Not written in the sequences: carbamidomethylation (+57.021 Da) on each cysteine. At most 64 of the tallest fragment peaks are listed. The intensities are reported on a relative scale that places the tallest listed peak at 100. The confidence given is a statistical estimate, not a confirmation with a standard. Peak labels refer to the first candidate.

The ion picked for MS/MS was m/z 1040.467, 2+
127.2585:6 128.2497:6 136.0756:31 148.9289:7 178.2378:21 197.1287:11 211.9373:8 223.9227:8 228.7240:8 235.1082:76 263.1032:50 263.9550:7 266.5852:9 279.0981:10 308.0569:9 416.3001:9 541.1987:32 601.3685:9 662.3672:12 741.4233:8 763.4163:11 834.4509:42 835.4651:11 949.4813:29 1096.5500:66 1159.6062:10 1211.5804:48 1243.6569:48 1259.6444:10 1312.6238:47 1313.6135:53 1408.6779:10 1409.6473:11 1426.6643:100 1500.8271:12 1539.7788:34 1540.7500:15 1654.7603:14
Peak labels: y5 = 662.3672; y6 +T = 763.4163; y7 +A = 834.4509; y8 +D = 949.4813; y9 +F = 1096.5500; y10 +D = 1211.5804; y11 +T = 1312.6238; y12 +N = 1426.6643; b2 +DF = 263.1032; b4 +YD = 541.1987; y12-17 = 1409.6473; a2 = 235.1082; internal YD = 279.0981; immonium Y = 136.0756
Peptide candidates: {"DFYDLNTDFDATCLLTR": "99%"}
Formula: C91H134N22O32S; Calculated mass: 2078.9255 Da; Matched intensity: 62%; Measured neutral mass: 2078.919 Da; Stretches of unproven order: D1-F2, Y3-D4, C13-R17

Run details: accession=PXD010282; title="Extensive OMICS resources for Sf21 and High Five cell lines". Organisms in this study: Spodoptera frugiperda and Trichoplusia ni. Recorded for this sample: strain: High Five; material: cells; extract: tryptic peptides, high pH reversed-phase prefractionated; method: MaxQuant Andromeda peak list, HCD FTMS. Proteolysis: trypsin. Fragments with a clear isotope pattern were recalculated as singly charged ions.